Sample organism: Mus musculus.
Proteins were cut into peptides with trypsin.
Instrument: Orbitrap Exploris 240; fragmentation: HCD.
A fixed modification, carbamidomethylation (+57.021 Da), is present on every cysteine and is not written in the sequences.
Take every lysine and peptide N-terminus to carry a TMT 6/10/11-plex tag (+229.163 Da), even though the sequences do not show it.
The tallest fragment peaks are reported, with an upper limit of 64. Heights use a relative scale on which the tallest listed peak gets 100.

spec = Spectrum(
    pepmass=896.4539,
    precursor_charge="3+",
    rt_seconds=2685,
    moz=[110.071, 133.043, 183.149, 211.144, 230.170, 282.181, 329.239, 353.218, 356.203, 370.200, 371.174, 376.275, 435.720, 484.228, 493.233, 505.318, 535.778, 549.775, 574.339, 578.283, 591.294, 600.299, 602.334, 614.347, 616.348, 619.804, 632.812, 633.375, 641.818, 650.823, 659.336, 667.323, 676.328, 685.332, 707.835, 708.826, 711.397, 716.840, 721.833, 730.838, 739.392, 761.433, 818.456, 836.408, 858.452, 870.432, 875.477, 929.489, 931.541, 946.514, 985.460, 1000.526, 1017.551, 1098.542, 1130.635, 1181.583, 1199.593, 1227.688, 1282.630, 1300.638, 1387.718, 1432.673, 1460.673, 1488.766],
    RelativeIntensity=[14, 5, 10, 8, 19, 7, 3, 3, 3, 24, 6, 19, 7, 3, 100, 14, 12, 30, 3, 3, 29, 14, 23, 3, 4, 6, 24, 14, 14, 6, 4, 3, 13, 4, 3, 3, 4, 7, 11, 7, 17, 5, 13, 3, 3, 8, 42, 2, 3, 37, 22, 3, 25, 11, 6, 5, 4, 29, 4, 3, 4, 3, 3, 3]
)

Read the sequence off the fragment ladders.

The precursor at m/z 896.4539 with charge 3+ has a neutral mass of 2686.340 Da.

y series (read from the C-terminus; start 19.018, water plus a proton):
y1 376.275: +357.257 = K(+229.16)
y2 505.318: +129.043 = E
y3 633.375: +128.057 = Q
y4 761.433: +128.058 = Q
y5 818.456: +57.023 = G
y6 875.477: +57.021 = G
y7 946.514: +71.037 = A
y8 1017.551: +71.037 = A
y9 1130.635: +113.084 = L/I
y10 1227.688: +97.053 = P
y11 1387.718: +160.030 = C(+57.02)
y12 1488.766: +101.048 = T
Remainder from the last y ion to MH+: 1198.58 = a stretch that the mass alone does not identify

We read the b series from the N-terminus, starting from a proton (1.007):
b1 329.239: +328.232 = V with the terminal +229.16
b 602.334: +273.095 = a gap (could be C(+57.02) + L/I, or S + W, in either order)
b 739.392: +137.058 = H
b 870.432: +131.040 = M
b 985.460: +115.028 = D
b 1098.542: +113.082 = L/I
b 1199.593: +101.051 = T
b 1300.638: +101.045 = T
b 1460.673: +160.035 = C(+57.02)

Putting the steps together: V[273.095 Da]HMDLTTCPLAAGGQQEK. This is not a full sequence. Mass does not tell L from I, so L stands for either.

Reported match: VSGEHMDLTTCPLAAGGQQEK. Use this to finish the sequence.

The gap of 273.095 is SGE, calculated 273.096.
Whole peptide: calculated 2686.346 Da, measured 2686.340.

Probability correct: 0.99
Ion assignments: 376.275 -> y1, 505.318 -> y2, 633.375 -> y3, 761.433 -> y4, 818.456 -> y5, 875.477 -> y6, 946.514 -> y7, 1017.551 -> y8, 1130.635 -> y9, 1227.688 -> y10, 614.347 -> y10^2, 1387.718 -> y11, 1488.766 -> y12, 329.239 -> b1, 602.334 -> b4, 739.392 -> b5, 370.200 -> b5^2, 870.432 -> b6, 435.720 -> b6^2, 985.460 -> b7, 493.233 -> b7^2, 1098.542 -> b8, 549.775 -> b8^2, 1199.593 -> b9, 600.299 -> b9^2, 1300.638 -> b10, 650.823 -> b10^2, 1460.673 -> b11, 730.838 -> b11^2, 616.348 -> y3-NH3, 858.452 -> y6-NH3, 929.489 -> y7-NH3, 1000.526 -> y8-NH3, 484.228 -> b7-H2O^2, 1181.583 -> b9-H2O, 591.294 -> b9-H2O^2, 1282.630 -> b10-H2O, 641.818 -> b10-H2O^2, 721.833 -> b11-H2O^2, 574.339 -> a4, 711.397 -> a5, 1432.673 -> a11, 183.149 -> internal PL-CO, 211.144 -> internal PL, 282.181 -> internal PLA, 353.218 -> internal PLAA, 371.174 -> internal CPL, 110.071 -> imm. H, 133.043 -> imm. C(cam), 230.170 -> cleaved tag